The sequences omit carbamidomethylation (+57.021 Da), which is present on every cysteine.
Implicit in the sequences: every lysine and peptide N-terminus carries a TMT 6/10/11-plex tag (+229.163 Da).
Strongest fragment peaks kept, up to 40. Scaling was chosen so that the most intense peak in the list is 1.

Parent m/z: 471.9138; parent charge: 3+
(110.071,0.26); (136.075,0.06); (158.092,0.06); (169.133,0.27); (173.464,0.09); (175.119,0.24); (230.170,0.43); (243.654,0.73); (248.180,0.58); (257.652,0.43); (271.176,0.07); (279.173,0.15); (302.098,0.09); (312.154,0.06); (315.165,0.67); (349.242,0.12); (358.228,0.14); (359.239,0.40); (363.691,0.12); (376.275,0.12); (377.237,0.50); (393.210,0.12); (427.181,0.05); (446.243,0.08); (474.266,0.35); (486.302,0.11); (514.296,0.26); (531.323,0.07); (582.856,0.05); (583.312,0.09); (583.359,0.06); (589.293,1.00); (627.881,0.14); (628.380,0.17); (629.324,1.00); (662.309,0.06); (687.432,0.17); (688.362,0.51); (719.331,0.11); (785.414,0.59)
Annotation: imm(H) at 110.071, y1-NH3 at 158.092, y1 at 175.119, whole tag at 230.170, b2^2 at 257.652, y2-NH3 at 271.176, int(DDA) at 302.098, int(DPV) at 312.154, b3^2 at 315.165, a1 at 349.242, y3 at 359.239, b4^2 at 363.691, b1 at 377.237, y7^2 at 393.210, int(DPVD) at 427.181, y4 at 474.266, a2 at 486.302, b2 at 514.296, y5 at 589.293, b3 at 629.324, y6 at 688.362, y7 at 785.414
What it could be:
1) FHDPVDDALR 99%
Chemical formula: C60[13C]4H97N16[15N]O19 | Share of listed intensity explained: 70% | Cleavages seen: 8 of 9 | Source protein: Putative calcium-dependent phospholipid binding protein (CTHT_0008260, G0S004) | Organism: Chaetomium thermophilum | Precursor neutral mass: 1412.720 Da | Order taken from the database: A8-L9

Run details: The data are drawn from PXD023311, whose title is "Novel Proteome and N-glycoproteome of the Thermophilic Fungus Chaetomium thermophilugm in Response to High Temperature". The sample originates from Thermochaetoides thermophila. Conditions of this sample: strain: CGMCC 3.17990; material: mycelium; medium: CCM medium; time: 3 days growth; temperature: 30, 50 and 55 °C mixed in one TMT set; fraction: 5. For digestion, trypsin was used. The mass spectrometer used was Q Exactive Plus, with HCD as the fragmentation method.